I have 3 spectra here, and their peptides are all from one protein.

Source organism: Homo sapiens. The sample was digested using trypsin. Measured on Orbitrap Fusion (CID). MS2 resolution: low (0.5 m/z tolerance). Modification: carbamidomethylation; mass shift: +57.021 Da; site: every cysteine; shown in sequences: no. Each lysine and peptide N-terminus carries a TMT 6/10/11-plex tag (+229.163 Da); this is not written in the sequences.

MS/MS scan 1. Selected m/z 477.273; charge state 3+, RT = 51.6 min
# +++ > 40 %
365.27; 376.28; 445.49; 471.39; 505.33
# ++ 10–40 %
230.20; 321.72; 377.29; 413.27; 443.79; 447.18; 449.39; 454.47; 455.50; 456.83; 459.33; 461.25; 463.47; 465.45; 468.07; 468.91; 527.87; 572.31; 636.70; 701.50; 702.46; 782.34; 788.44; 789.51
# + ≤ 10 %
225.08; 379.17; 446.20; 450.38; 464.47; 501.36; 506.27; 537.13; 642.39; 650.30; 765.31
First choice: TVAAESHEK (99%)
Fragment ions: 321.72: y3 2+, 365.27: y4 2+, 376.28: y1, 377.29: y1 isotope, 454.47: b7-H2O 2+, 463.47: b7 2+, 465.45: y6 2+, 471.39: precursor-H2O 3+, 501.36: b3, 505.33: y2, 506.27: y2 isotope, 527.87: b8 2+, 572.31: b4, 642.39: y3, 701.50: b5, 702.46: b5 isotope, 788.44: b6, 789.51: b6 isotope

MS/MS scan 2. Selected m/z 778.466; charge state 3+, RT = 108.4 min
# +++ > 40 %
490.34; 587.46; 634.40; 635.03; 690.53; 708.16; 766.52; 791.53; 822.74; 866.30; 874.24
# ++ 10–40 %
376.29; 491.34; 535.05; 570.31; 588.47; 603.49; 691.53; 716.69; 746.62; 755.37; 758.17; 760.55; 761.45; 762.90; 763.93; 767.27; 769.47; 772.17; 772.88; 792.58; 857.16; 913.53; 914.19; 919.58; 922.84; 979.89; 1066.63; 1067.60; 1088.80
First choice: KPPSISAQFQTSLNK (99%)
Fragment ions: 376.29: y1, 490.34: y2, 535.05: b6 2+, 570.31: b7 2+, 587.46: b1, 588.47: b1 isotope, 603.49: y3, 634.40: b8 2+, 690.53: y4, 691.53: y4 isotope, 708.16: b9 2+, 772.17: b10 2+, 772.88: precursor-H2O 3+, 791.53: y5, 792.58: y5 isotope, 822.74: b11 2+, 866.30: b12 2+, 874.24: y14 2+, 919.58: y6, 922.84: b13 2+, 979.89: b14 2+, 1066.63: y7, 1067.60: y7 isotope

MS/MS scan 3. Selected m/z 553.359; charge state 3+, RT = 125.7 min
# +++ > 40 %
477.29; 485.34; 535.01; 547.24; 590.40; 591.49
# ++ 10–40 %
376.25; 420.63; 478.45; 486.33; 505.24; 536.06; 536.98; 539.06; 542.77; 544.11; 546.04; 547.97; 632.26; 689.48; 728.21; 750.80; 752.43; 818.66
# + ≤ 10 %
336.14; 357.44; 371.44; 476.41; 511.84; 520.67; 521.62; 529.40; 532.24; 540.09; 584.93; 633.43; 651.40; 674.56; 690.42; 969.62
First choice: REILVEVLTK (99%)
Fragment ions: 371.44: b4 2+, 376.25: y1, 420.63: b5 2+, 476.41: b6-H2O 2+, 477.29: y2, 478.45: y2 isotope, 485.34: b6 2+, 535.01: b7 2+, 547.24: precursor-H2O 3+, 590.40: y3, 591.49: b8 2+, 689.48: y4, 690.42: y4 isotope, 969.62: b6

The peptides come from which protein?
Unconventional myosin-IXb (MYO9B, Q13459).